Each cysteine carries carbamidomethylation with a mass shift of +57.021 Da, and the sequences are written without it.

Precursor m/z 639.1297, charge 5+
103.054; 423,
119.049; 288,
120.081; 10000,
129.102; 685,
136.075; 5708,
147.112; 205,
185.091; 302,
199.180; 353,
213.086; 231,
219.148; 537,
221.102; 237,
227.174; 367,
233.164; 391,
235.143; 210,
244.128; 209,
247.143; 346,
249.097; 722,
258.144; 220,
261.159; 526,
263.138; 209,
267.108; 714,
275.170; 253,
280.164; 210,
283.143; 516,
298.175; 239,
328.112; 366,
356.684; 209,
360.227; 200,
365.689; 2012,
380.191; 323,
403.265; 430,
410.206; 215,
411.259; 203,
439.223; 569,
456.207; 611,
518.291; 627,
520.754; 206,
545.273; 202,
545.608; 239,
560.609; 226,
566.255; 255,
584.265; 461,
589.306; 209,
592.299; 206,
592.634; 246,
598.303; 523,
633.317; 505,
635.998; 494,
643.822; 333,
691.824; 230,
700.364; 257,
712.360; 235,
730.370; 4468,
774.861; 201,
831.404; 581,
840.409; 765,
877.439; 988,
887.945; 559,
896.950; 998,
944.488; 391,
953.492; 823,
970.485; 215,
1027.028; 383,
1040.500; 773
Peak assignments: {"y1": 147.112, "y2": 275.170, "y3": 403.265, "y4": 518.291, "y5": 633.317, "y6": 730.370, "y6^2": 365.689, "y6^3": 244.128, "y7": 877.439, "y7^2": 439.223, "y8": 1040.500, "y8^2": 520.754, "y10^2": 643.822, "y11^2": 700.364, "b2": 267.108, "b3": 380.191, "b11^2": 691.824, "b14^2": 840.409, "b14^3": 560.609, "b15^2": 896.950, "b15^3": 598.303, "b16^2": 953.492, "b16^3": 635.998, "b17^2": 1027.028, "y1-18": 129.102, "y2-17": 258.144, "y6-18": 712.360, "y6-18^2": 356.684, "b2-18": 249.097, "b13-18^2": 774.861, "b14-18^2": 831.404, "b15-18^2": 887.945, "b16-18^2": 944.488, "int PS": 185.091, "int II-28": 199.180, "int DP": 213.086, "int FV-28": 219.148, "int II": 227.174, "int LF-28": 233.164, "int VY-28": 235.143, "int FV": 247.143, "int LF": 261.159, "int VY": 263.138, "int PSI-18": 280.164, "int PSI": 298.175, "int PDD": 328.112, "int LFV": 360.227, "int FVY": 410.206, "int PSII": 411.259, "int PDDK": 456.207, "int VW[+31.9898]FT": 566.255, "int PDDKQ": 584.265, "imm. F": 120.081, "imm. Y": 136.075}
Sequence: EHIGHVW[+31.9898]FTKDPSIILFVYFPDDKQK (confidence 0.75)

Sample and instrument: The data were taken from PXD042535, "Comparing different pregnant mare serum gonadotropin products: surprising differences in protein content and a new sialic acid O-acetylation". In terms of species, the sample is from Equus caballus. Conditions of this sample: material: pregnant mare serum gonadotropin product; product: company D. The peptides result from digestion with trypsin. Note that the instrument was Q Exactive.